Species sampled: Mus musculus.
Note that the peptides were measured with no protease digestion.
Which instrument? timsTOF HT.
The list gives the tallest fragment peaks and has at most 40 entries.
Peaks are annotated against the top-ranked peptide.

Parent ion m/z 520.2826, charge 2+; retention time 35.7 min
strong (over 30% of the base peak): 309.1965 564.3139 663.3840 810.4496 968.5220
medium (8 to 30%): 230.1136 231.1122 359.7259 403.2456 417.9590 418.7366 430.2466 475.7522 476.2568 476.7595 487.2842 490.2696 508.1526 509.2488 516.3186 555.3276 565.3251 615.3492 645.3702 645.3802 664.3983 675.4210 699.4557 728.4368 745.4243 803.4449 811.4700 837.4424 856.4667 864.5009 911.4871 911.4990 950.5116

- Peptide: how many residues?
  Residues: 9.

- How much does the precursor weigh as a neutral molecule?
  That works out to 1038.551 Da: (m/z − 1.00728) × 2.

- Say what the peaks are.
  564.3139 = y4, 663.3840 = y5 +V, 810.4496 = y6 +F, 911.4990 = y7 +T, 968.5220 = y8 +G, 230.1136 = b3 +AGT, 476.2568 = b5 +FV, 645.3702 = y5-H2O, 950.5116 = y8-H2O, 475.7522 = y8-H2O²⁺, 856.4667 = b8-H2O, 403.2456 = FVR internal

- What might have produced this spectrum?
  - AGTFVRLEF - high, 99%

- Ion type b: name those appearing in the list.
  b3 and b5.

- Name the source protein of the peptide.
  Retinoic acid receptor responder protein 2 (Rarres2, Q9DD06), residues 64 to 72.